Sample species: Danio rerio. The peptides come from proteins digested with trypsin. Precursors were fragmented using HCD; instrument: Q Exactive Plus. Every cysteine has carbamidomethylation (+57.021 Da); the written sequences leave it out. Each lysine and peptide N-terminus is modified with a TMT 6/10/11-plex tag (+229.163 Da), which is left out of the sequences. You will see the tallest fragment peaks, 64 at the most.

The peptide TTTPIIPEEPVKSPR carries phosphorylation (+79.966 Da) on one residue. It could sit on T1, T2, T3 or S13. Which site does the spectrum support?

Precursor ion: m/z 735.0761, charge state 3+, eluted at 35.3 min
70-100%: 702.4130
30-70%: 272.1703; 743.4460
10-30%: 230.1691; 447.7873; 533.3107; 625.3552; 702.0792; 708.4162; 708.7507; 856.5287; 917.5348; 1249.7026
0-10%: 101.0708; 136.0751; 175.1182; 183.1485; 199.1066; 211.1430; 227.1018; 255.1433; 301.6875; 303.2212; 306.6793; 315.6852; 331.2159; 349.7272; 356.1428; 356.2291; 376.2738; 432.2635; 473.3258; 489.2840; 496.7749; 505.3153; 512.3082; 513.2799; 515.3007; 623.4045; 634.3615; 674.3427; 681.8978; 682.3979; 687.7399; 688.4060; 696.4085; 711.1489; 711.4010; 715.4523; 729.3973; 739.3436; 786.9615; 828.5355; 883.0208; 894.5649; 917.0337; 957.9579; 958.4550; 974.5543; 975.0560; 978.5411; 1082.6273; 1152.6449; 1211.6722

Putting the modification on S13 matches b_3 at 533.3107, b_5 at 743.4460 and b_6 at 856.5287; putting it on T3 does not. b_3 at 533.3107, b_5 at 743.4460 and b_6 at 856.5287 can be matched with the modification on S13, but not with it on T2. ion(s): b_3 at 533.3107, b_5 at 743.4460 and b_6 at 856.5287 | fits: S13 | does not fit: T1. The site of modification is S13; the peptide is TTTPIIPEEPVKS(ph)PR.

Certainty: 99%
Matched peaks:
175.1182 y_1
183.1485 internal PI-28
199.1066 internal TP
211.1430 internal PI
227.1018 internal PE
230.1691 tag ion
255.1433 y_2-17
272.1703 y_2
303.2212 a_1
331.2159 b_1
349.7272 y_4-98^2
356.1428 internal PEE
432.2635 b_2
447.7873 y_6-98^2
496.7749 y_6^2
505.3153 a_3
512.3082 y_7-98^2
515.3007 b_3-18
533.3107 b_3
625.3552 y_9-98^2
674.3427 y_9^2
681.8978 y_10-98^2
682.3979 y_10-98^2+i
702.4130 p-98^3
715.4523 a_5
729.3973 p-17^3
743.4460 b_5
786.9615 y_12-98^2
828.5355 a_6
856.5287 b_6
883.0208 b_12^2
894.5649 y_6-98
917.5348 b_13-98^2
1082.6273 b_8
1152.6449 y_8-98
1211.6722 b_9
1249.7026 y_9-98